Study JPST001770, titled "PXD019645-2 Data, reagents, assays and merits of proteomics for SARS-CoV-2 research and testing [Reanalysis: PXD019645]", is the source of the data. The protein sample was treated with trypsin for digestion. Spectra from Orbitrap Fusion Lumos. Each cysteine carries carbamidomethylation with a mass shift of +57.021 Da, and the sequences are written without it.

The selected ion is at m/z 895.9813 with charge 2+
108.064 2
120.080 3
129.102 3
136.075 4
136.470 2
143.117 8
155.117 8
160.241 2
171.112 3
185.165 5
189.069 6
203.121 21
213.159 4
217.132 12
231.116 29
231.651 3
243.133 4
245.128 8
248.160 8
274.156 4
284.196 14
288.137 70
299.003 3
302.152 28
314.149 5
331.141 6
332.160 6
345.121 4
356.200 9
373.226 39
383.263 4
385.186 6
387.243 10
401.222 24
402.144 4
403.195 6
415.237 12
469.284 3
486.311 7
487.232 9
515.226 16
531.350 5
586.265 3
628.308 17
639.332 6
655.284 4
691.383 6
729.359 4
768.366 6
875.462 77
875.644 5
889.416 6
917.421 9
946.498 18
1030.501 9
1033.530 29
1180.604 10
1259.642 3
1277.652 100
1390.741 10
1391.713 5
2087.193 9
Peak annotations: y2+ 248.160, y5+ 531.350, y6+ 691.383, y8+ 875.462, y9+ 946.498, y10+ 1033.530, y11+ 1180.604, y12+ 1277.652, y12++ 639.332, y13+ 1390.741, b2+ 231.116, b3+ 288.137, b4+ 401.222, y1-H2O+ 129.102, y12-H2O+ 1259.642, a2+ 203.121, a4+ 373.226, int(GI-CO) 143.117, int(GI) 171.112, int(MG) 189.069, int(PF-CO) 217.132, int(PF) 245.128, int(GIL) 284.196, int(MGI) 302.152, int(PFS-H2O) 314.149, int(CGL) 331.141, int(PFS) 332.160, int(PSC) 345.121, int(PSCG) 402.144, int(PFSA) 403.195, int(MGIL) 415.237, int(PSCGL) 515.226, int(PSCGLI) 628.308, F immonium 120.080
Candidate: VMGILPFSAPSCGLITK
Match confidence: almost certain, 99%
Molecular formula: C81H135N19O22S2 | Explained intensity: 81% | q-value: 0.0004 | Neutral mass: 1789.948 Da | Order not fixed by the main ion series: V1-M2, P10-S11, G13-I15, T16-K17